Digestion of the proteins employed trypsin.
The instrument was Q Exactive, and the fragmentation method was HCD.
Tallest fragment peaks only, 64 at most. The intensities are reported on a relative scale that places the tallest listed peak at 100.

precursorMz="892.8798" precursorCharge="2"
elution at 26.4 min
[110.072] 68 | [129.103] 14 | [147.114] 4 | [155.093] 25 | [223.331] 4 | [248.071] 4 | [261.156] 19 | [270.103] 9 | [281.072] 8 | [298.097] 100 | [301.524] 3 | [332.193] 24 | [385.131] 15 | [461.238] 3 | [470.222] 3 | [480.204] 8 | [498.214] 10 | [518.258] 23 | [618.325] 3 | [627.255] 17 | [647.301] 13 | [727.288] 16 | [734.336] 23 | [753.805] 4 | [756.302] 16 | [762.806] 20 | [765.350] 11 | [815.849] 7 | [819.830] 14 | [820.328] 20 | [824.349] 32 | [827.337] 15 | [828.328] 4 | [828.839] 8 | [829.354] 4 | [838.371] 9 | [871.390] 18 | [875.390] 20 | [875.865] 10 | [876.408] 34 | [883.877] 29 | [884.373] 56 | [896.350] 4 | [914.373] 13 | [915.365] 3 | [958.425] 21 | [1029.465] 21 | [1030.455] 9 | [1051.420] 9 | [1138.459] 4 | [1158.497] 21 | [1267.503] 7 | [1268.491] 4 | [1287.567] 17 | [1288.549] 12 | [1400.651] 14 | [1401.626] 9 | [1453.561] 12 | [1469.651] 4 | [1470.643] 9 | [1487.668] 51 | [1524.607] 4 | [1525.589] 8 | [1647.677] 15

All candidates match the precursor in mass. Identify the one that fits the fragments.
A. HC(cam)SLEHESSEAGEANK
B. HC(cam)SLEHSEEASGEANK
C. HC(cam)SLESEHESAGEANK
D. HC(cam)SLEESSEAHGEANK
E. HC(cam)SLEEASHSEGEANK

E, i.e. HC(cam)SLEEASHSEGEANK. Counting the matched b and y ions gives 21 for A, 21 for B, 21 for C, 23 for D and 30 for E.

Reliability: almost certain, 99%
Interpreted peaks:
imm H: 110.072
y1-H2O: 129.103
y1: 147.114
int C(cam)S: 248.071
y2: 261.156
a2: 270.103
b2: 298.097
y3: 332.193
b3: 385.131
y4: 461.238
a4: 470.222
b4-H2O: 480.204
b4: 498.214
y5: 518.258
b5: 627.255
y6: 647.301
b13²⁺: 727.288
y7: 734.336
b14-H2O²⁺: 753.805
b6: 756.302
b14²⁺: 762.806
y15-NH3²⁺: 815.849
b15²⁺: 819.830
b15²⁺ isotope: 820.328
y15²⁺: 824.349
b7: 827.337
y8: 871.390
precursor-H2O²⁺: 883.877
precursor-NH3²⁺: 884.373
b8-H2O: 896.350
b8: 914.373
y9: 958.425
y10: 1029.465
b9: 1051.420
b10: 1138.459
y11: 1158.497
b11: 1267.503
y13: 1400.651
b13: 1453.561
y14-H2O: 1469.651
y14-NH3: 1470.643
y14: 1487.668
b14: 1524.607
y15: 1647.677